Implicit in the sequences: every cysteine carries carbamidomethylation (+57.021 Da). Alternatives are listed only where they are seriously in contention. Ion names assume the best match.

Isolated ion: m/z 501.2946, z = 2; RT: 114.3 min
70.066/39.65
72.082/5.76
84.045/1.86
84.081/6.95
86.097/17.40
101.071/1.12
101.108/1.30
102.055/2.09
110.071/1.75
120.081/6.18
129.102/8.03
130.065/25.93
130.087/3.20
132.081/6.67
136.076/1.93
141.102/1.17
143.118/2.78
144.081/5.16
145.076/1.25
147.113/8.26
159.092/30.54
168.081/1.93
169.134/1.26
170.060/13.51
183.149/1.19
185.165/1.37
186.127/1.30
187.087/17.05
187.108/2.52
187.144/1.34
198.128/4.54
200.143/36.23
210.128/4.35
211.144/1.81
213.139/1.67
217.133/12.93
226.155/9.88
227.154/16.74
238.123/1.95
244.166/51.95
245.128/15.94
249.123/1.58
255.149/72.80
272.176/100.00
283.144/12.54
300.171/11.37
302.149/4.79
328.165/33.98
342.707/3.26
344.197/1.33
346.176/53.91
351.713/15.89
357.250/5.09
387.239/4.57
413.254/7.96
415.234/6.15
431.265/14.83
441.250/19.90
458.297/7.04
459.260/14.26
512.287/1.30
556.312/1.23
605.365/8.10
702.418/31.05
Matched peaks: {"Imm-P": 70.066, "Imm-K-NH3": 84.081, "Imm-L/I": 86.097, "Imm-K": 101.108, "Imm-F": 120.081, "y1-H2O": 129.102, "y1-NH3": 130.087, "y1": 147.113, "Imm-W": 159.092, "int(LP-CO)": 183.149, "int(LP)": 211.144, "int(PF-CO)": 217.133, "y2-H2O": 226.155, "y2": 244.166, "int(PF)": 245.128, "int(FT)": 249.123, "a2": 272.176, "b2": 300.171, "int(PFT-H2O)": 328.165, "y6-H2O++": 342.707, "int(PFT)": 346.176, "y6++": 351.713, "y3": 357.250, "y4": 458.297, "int(LPFT)": 459.260, "int(PFTIP)": 556.312, "y5": 605.365, "y6": 702.418}
Likeliest peptide: WLPFTIPK, confident, 99%
Mods: none; Chemical formula: C52H76N10O10; Theoretical neutral mass: 1000.5746 Da; Bonds covered: 6 of 7; Protein match: Homogentisate 1,2-dioxygenase (hgd, A0A8C4HIJ2); Taxon: Dicentrarchus labrax; Precursor neutral mass: 1000.575 Da; Residues the ladder does not order: W1-L2

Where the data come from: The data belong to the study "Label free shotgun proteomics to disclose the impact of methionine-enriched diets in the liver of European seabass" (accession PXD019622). Organism: Dicentrarchus labrax. European seabass juveniles were fed plant-based diets with four dietary methionine levels (0.77%, 1%, 1.36% and 1.66% w/w; 1% is the reference diet) for 85 days in triplicate tanks. Liver proteomes of three fish per tank (nine per diet) were compared by label-free shotgun proteomics to assess the hepatic response to methionine supplementation. Digestion protease: trypsin. Acquired on Q Exactive.